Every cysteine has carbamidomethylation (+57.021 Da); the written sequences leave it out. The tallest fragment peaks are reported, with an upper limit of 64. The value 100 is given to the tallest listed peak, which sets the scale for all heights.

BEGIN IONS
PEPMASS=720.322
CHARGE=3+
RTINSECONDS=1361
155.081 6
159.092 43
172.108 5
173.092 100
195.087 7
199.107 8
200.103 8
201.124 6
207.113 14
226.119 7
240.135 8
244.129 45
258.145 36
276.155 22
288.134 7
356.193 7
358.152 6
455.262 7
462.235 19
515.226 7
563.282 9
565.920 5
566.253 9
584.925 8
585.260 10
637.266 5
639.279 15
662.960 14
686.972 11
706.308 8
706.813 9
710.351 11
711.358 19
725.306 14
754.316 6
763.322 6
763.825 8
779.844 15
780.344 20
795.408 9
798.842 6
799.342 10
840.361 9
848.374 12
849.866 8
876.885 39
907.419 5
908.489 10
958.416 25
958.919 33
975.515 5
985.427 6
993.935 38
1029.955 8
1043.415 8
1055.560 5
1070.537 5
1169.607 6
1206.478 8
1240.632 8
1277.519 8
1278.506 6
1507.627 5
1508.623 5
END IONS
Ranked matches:
* TAAYGHFGREDEDFTWEK (prob. 99%)
Formula: C97H131N25O32
Theoretical neutral mass: 2157.9392 Da
Organism: Thermoclostridium stercorarium
Explained peaks: [(155.081, "b2-H2O"), (159.092, "Imm-W"), (173.092, "b2"), (195.087, "GH internal"), (226.119, "b3-H2O"), (244.129, "b3"), (258.145, "y2-H2O"), (276.155, "y2"), (288.134, "TW internal"), (358.152, "YGH internal"), (462.235, "y3"), (563.282, "y4"), (639.279, "y15(3+)"), (662.960, "y16(3+)"), (706.308, "y11(2+)"), (706.813, "y11(2+) 13C"), (710.351, "y5"), (725.306, "b13(2+)"), (779.844, "y12(2+)"), (780.344, "y12(2+) 13C"), (798.842, "b14(2+)"), (799.342, "b14(2+) 13C"), (840.361, "b15-H2O(2+)"), (848.374, "y13(2+)"), (876.885, "y14(2+)"), (958.416, "y15(2+)"), (958.919, "y15(2+) 13C"), (985.427, "y16-NH3(2+)"), (993.935, "y16(2+)")]

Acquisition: Experimental condition: organism: SEM1b microbial consortium (Ruminiclostridium thermocellum, Coprothermobacter proteolyticus, Methanothermobacter thermautotrophicus and others); material: cells from culture; medium: spruce cellulose medium; time: 38 h. Enzyme used for proteolysis: trypsin. Peptides were fragmented with HCD and the spectra were recorded on Q Exactive.